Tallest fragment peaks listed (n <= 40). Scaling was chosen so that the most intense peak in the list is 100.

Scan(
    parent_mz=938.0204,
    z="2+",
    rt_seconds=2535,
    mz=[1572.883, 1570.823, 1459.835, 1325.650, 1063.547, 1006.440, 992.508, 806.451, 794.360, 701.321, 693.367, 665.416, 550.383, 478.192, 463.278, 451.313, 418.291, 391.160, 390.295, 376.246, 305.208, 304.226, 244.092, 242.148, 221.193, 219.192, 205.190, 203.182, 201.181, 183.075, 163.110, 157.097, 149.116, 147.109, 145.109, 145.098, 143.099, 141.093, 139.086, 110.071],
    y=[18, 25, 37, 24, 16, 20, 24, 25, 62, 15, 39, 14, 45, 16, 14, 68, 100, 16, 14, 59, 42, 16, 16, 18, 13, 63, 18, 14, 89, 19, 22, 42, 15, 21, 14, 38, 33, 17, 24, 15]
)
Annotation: y1 451.313; y2 550.383; y3 665.416; b1 376.246; b2 463.278; b4 693.367; b5 806.451; b7 992.508; b8 1063.547; b10 1325.650; intact tag 305.208
Top hit: (+304.21)-ASSE(+14.02)LGEAFDVK(+304.21) (90%)
Modified residues: an iTRAQ 8-plex tag on the N-terminus, methylation on E4 and an iTRAQ 8-plex tag on K12
Chemical formula: C69[13C]14H135N19[15N]2O27
Error: +0.8 ppm
Explained intensity: 31%
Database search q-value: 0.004
Measured neutral mass: 1874.026 Da

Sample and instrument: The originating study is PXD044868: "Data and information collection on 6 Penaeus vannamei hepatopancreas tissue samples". Material from Penaeus vannamei was analysed. Recorded for this sample: material: hepatopancreas; treatment: white spot syndrome virus infection; time: 12 h post infection. Digested with trypsin. The spectra were recorded on Q Exactive HF.